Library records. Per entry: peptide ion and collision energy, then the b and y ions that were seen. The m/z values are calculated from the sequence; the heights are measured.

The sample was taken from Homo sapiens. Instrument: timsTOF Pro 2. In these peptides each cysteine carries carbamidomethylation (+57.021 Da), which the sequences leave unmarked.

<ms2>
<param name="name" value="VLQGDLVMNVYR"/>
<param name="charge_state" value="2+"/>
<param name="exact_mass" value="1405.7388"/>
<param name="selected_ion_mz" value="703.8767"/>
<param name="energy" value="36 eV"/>
<mass>781.403 1066.535 682.334 551.294 513.267 1009.514 1194.594 894.487 338.182 437.251 1307.678 341.218 725.419 626.351 1069.571</mass>
<intensity>100 79 58 53 44 40 34 32 31 18 18 15 15 8 8</intensity>
<assignment>"y6" "y9" "y5" "y4" "b5" "y8" "y10" "y7" "y2" "y3" "y11" "b3" "b7" "b6" "b10"</assignment>
</ms2>

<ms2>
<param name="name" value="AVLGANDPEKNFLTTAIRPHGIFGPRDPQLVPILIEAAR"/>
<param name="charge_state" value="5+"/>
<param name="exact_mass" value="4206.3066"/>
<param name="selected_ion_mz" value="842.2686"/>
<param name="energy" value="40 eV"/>
<mass>672.404 341.218 498.261 844.496 821.925 873.007 660.406 284.197 441.774 628.817 785.488 956.518 1148.650 882.541 1256.627 946.541 446.236 559.320 1318.761 981.609 1109.559</mass>
<intensity>100 98 97 91 79 79 74 72 72 72 69 66 62 43 43 41 40 38 38 21 17</intensity>
<assignment>"y6" "b4" "b10++" "y15++" "b16++" "y16++" "y12++" "b3" "y8++" "b12++" "y7" "b18++" "y21++" "y8" "b12" "y17++" "y4" "y5" "y24++" "y9" "b11"</assignment>
</ms2>

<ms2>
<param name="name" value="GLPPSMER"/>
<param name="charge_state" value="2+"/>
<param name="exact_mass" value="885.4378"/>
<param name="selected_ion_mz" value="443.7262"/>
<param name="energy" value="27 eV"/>
<mass>619.287 522.234 716.340 304.162 435.202</mass>
<intensity>100 45 26 13 10</intensity>
<assignment>"y5" "y4" "y6" "y2" "y3"</assignment>
</ms2>

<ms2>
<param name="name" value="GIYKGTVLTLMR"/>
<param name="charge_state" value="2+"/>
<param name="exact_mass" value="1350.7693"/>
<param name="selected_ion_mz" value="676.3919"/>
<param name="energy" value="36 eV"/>
<mass>462.271 732.444 419.243 890.513 520.291 1181.671</mass>
<intensity>100 75 61 60 43 39</intensity>
<assignment>"b4" "y6" "y3" "y8" "y4" "y10"</assignment>
</ms2>

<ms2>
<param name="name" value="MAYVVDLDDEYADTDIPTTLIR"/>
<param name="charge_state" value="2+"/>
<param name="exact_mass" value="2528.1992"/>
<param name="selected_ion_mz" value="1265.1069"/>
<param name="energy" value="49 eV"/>
<mass>700.435 288.203 401.287 564.285 1151.493 792.396 465.217 679.312 366.148 1215.658 1029.594 1601.668 813.519 502.335 1378.721 603.382 928.546 1022.450 1500.620 1144.621 1314.556</mass>
<intensity>100 40 28 28 21 20 19 17 16 16 13 13 13 8 8 7 7 7 7 6 6</intensity>
<assignment>"y6" "y2" "y3" "b5" "b10" "b7" "b4" "b6" "b3" "y11" "y9" "b14" "y7" "y4" "y12" "y5" "y8" "b9" "b13" "y10" "b11"</assignment>
</ms2>

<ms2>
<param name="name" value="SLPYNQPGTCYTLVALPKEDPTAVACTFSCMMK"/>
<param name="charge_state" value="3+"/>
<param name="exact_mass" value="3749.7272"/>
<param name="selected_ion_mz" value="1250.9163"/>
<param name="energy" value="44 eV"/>
<mass>1524.704 703.341 1124.551 1234.509 1317.128 1665.794</mass>
<intensity>100 73 56 46 23 23</intensity>
<assignment>"y27++" "b6" "b20++" "y10" "y23++" "b15"</assignment>
</ms2>

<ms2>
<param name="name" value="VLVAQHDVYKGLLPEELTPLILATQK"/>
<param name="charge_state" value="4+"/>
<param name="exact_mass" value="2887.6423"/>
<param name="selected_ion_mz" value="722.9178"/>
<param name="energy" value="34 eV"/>
<mass>831.964 549.350 376.219 275.171 1153.636 560.340 896.486 442.284 883.561 1108.620 984.609 767.443 786.508 1338.752 1025.542 953.028 312.228 383.265 673.424 718.917 447.256 492.808 662.375 648.383 1063.627 1003.552 862.478 1189.670 1226.735</mass>
<intensity>100 81 72 71 66 64 63 60 59 55 47 42 40 39 36 35 34 33 31 28 27 27 27 24 16 13 12 12 12</intensity>
<assignment>"b15++" "y10++" "y3" "y2" "b10" "y5" "b16++" "y8++" "y8" "b20++" "y9" "b14++" "y7" "y24++" "b9" "b17++" "b3" "b4" "y6" "b13++" "y4" "y9++" "b12++" "b6" "y19++" "b18++" "b8" "y21++" "y11"</assignment>
</ms2>

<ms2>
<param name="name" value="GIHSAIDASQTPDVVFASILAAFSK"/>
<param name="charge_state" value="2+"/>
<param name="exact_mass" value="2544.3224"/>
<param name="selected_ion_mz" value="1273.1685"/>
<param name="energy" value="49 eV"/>
<mass>395.204 765.389 636.372 579.325 980.480 1081.527 1252.730 452.250 1153.662 466.241 1565.857 694.352 836.488 1464.810</mass>
<intensity>100 89 86 84 78 38 35 33 32 19 17 16 16 16</intensity>
<assignment>"b4" "b8" "y6" "b6" "b10" "b11" "y12" "y4" "y11" "b5" "y15" "b7" "y8" "y14"</assignment>
</ms2>

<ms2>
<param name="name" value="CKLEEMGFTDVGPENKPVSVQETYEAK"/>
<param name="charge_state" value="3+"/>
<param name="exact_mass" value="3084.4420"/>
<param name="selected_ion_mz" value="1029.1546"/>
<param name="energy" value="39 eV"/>
<mass>402.217 660.302 1310.576 746.886 289.133 1119.550 1342.623 1399.166 1250.626 1211.507 1470.176</mass>
<intensity>100 75 69 60 51 47 44 42 40 20 18</intensity>
<assignment>"b3" "b5" "b11" "y13++" "b2" "y20++" "y24++" "y25++" "y11" "b10" "b26++"</assignment>
</ms2>

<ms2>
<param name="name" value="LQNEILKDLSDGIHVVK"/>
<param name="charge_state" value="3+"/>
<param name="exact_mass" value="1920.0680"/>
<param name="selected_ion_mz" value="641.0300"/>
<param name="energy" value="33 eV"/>
<mass>482.309 652.414 783.448 605.843 477.766 541.796 1067.609 326.711 1210.679 242.150 718.927 967.557 662.385 484.282 577.824 840.470 356.193 767.441 854.473 485.235 246.181 1082.584 904.499</mass>
<intensity>100 84 74 67 64 59 58 55 52 48 48 45 43 30 30 30 28 28 28 27 15 12 11</intensity>
<assignment>"y4" "y6" "y14++" "y11++" "b8++" "y10++" "b9" "y6++" "y11" "b2" "y13++" "y9" "y12++" "y9++" "b10++" "y15++" "b3" "y7" "y8" "b4" "y2" "y10" "y16++"</assignment>
</ms2>

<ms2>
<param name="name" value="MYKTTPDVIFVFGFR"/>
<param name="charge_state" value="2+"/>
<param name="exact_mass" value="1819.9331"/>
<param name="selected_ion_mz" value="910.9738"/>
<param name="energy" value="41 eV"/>
<mass>1196.646 524.254 625.346 1049.534 423.206 1398.742 526.277 625.301 379.209 1646.829 837.381 295.111 772.414 984.567 885.498 1297.694</mass>
<intensity>100 95 87 79 73 73 67 63 56 51 49 43 41 40 24 16</intensity>
<assignment>"y10" "b4" "y5" "b9" "b3" "y12" "y4" "b5" "y3" "b14" "b7" "b2" "y6" "y8" "y7" "y11"</assignment>
</ms2>

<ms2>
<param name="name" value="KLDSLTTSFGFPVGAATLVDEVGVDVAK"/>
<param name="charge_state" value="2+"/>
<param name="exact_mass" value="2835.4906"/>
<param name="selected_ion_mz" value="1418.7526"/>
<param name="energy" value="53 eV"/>
<mass>816.446 588.335 1639.890 357.213 1197.615 1393.736</mass>
<intensity>100 93 86 69 38 34</intensity>
<assignment>"y8" "y6" "y17" "b3" "b11" "b13"</assignment>
</ms2>

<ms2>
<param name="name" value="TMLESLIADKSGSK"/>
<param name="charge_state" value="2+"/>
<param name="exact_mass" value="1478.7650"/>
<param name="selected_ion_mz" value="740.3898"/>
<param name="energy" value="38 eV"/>
<mass>378.198 233.095 506.293 562.254 788.422 859.459 1134.600 918.525 805.441 346.180 692.357 475.222 1247.684 675.338 1005.557</mass>
<intensity>100 82 70 67 57 46 46 41 34 32 26 16 14 13 13</intensity>
<assignment>"y4" "b2" "y5" "b5" "b7" "b8" "y11" "y9" "y8" "b3" "y7" "b4" "y12" "b6" "y10"</assignment>
</ms2>

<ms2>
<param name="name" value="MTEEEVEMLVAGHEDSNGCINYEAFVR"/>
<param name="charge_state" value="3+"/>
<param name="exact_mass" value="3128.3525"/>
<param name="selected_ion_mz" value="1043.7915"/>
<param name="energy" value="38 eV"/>
<mass>1320.097 362.138 1449.139 620.223 784.399 421.256 719.292 898.442 1206.041 1255.576 1076.000 1228.578 1191.527 491.181 621.336 1262.564 1116.466</mass>
<intensity>100 80 72 67 67 65 59 50 50 48 46 46 43 24 24 24 22</intensity>
<assignment>"y23++" "b3" "y25++" "b5" "y6" "y3" "b6" "y7" "y21++" "y22++" "y19++" "y10" "b10" "b4" "y5" "b11" "b20++"</assignment>
</ms2>